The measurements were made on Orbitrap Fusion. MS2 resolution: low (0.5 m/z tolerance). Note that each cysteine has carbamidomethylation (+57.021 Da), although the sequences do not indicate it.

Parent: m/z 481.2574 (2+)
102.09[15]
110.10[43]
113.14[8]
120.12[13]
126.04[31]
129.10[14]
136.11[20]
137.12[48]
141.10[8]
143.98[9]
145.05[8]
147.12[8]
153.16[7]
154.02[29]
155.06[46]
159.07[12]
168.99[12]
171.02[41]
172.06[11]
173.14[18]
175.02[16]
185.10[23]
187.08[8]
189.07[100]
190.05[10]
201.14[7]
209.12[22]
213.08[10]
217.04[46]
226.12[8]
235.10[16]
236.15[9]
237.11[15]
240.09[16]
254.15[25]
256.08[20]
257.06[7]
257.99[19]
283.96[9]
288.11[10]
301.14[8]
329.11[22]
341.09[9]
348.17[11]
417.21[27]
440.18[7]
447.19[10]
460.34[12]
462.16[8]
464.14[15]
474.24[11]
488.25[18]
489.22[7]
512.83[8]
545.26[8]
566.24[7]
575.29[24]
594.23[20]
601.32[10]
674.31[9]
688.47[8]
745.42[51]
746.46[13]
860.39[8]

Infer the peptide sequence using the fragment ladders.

Given a precursor m/z of 481.2574 and a charge of 2+, the neutral mass equals 960.500 Da.

y series from the C-terminal end, starting value H2O + H+ (19.018):
y? 155.06: +136.04 = a gap, left open
y? 254.15: +99.09 = V
y? 417.21: +163.06 = Y
y? 488.25: +71.04 = A
y? 601.32: +113.07 = L/I
y? 688.47: +87.15 = S
y? 745.42: +56.95 = G
Last y ion to MH+: 216.09 = a gap, perhaps D + T, or E + S

The b-ion series, read from the N-terminus, with a start of 1.007 (one proton):
b2 217.04: +216.03 = a gap, perhaps D + T, or E + S
b? 474.24: +257.20 = a gap, perhaps A + W, or C(+57.02) + P, or E + K/Q, or R + T
b? 545.26: +71.02 = A
MH+ minus water minus the last b ion: 398.24 = a gap, left open

These steps get as far as <gap 216.03>GSLAYV<gap 136.04>, leaving the gaps open. Mass does not tell L from I, so L stands for either.

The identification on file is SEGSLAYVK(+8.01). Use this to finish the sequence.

SE accounts for the 216.03 gap (calc. 216.075).
K(+8.01) accounts for the 136.04 gap (calc. 136.109).
Whole peptide: calculated 960.501 Da, measured 960.500.

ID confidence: confident
Ion assignments: {"Imm-Y": 136.11, "y1-H2O+": 137.12, "y1+": 155.06, "a2+": 189.07, "b2+": 217.04, "y2-NH3+": 237.11, "y2+": 254.15, "b3-H2O+": 256.08, "y5++": 301.14, "y3+": 417.21, "b5+": 474.24, "y4+": 488.25, "y4+ iso1": 489.22, "b6+": 545.26, "y5+": 601.32, "y6+": 688.47, "y7+": 745.42, "y7+ iso1": 746.46}